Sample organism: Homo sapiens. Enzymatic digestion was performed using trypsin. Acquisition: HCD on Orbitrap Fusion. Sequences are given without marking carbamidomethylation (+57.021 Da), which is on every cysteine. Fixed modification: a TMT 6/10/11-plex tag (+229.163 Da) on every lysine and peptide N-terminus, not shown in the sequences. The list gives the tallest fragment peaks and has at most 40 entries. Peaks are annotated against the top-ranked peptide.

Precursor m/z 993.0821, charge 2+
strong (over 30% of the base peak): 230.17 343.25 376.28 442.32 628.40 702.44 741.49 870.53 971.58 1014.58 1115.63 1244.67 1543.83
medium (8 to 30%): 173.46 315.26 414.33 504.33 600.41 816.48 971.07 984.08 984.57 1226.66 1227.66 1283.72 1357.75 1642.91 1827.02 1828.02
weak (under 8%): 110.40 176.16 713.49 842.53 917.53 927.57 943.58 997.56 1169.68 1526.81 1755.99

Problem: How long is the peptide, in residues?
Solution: A total of 13 residues.

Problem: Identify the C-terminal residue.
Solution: K (lysine).

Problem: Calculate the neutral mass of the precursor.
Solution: 1984.150 Da = 2 × (m/z − 1.00728).

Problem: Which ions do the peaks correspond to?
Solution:
- cleaved tag, 230.17
- a1, 315.26
- b1, 343.25
- y1, 376.28
- a2, 414.33
- b2, 442.32
- y2, 504.33
- a3, 600.41
- b3, 628.40
- y4, 702.44
- a4, 713.49
- b4, 741.49
- y5, 816.48
- a5, 842.53
- b5, 870.53
- y6, 917.53
- a6, 943.58
- b6, 971.58
- prec-H2O 2+, 984.08
- prec-NH3 2+, 984.57
- y7, 1014.58
- y8, 1115.63
- b8, 1169.68
- y9-H2O, 1226.66
- y9-H2O iso1, 1227.66
- y9, 1244.67
- b9, 1283.72
- y10, 1357.75
- y11-NH3, 1526.81
- y11, 1543.83
- y12, 1642.91

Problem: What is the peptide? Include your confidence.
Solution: LVWIETPTNPTQK
Match confidence: 99%
Alternative assignments: none found

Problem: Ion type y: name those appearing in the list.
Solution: y1, y2, y4, y5, y6, y7, y8, y9, y10, y11 and y12.

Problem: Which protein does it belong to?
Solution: Cystathionine gamma-lyase (CTH, P32929), residues 153 to 165.

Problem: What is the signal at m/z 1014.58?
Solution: m/z 1014.58 is due to y7, that is, the last 7 residues (PTNPTQK), charge 1+.

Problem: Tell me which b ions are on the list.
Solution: b1, b2, b3, b4, b5, b6, b8 and b9.